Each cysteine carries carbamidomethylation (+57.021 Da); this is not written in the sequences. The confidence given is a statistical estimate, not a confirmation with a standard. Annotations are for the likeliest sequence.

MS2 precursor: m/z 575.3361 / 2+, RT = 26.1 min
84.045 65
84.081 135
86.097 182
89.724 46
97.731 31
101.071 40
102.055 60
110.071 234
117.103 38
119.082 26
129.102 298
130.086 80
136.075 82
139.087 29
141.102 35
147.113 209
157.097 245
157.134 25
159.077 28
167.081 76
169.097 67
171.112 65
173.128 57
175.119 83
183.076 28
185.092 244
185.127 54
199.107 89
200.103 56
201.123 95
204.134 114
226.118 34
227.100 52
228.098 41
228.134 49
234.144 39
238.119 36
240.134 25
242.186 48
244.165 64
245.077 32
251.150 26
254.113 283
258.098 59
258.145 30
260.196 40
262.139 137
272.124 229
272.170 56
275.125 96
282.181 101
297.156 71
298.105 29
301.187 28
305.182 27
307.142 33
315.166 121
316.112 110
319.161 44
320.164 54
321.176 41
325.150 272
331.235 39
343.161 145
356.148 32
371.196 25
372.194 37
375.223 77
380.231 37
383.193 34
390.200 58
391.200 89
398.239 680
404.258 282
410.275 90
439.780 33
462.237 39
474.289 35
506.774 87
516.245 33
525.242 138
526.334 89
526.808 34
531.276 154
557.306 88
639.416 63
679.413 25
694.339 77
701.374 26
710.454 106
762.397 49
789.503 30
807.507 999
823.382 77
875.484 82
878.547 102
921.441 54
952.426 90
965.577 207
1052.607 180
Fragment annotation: 807.51 y8, 398.24 y4, 129.10 y1-H2O, 254.11 b3-H2O, 404.26 y8++, 325.15 b4-H2O, 157.10 a2, 185.09 b2, 272.12 b3, 147.11 y1, 965.58 y10, 86.10 L/I immonium, 1052.61 y11, 343.16 b4, 84.08 K-NH3 immonium, 315.17 a4, 710.45 y7, 878.55 y9, 282.18 int. PAL, 410.28 int. PALK, 526.33 y5, 130.09 y1-NH3, 167.08 b2-H2O, 169.10 int. AP, 244.17 y2, 639.42 y6, 185.13 int. AL, 242.19 int. LK, 380.23 y4-H2O, 141.10 int. AP-CO, 474.29 y10-H2O++, 526.81 y11++, 439.78 y9++, 301.19 y3, 159.08 int. SA, 240.13 int. APA, 157.13 int. AL-CO
Ranked matches: {"PSSAPALKPGPK": 0.99}
Mods: none | Chemical formula: C52H88N14O15 | Error: +2.0 ppm | Share of listed intensity explained: 61% | Cleavages seen: 11 of 11 | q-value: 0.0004 | Protein match: Microtubule-associated protein 4 (Map4, P27546) | Protein's organism: Mus musculus

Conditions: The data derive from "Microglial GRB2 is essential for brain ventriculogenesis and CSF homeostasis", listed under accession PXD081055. Source organism: Mus musculus. Recorded for this sample: material: whole brain; genotype: microglia-specific Grb2 knockout (Cx3cr1-Cre Grb2 fl/fl); health: hydrocephalus. The peptides come from proteins digested with trypsin. The instrument was Q Exactive Plus, and the fragmentation method was HCD.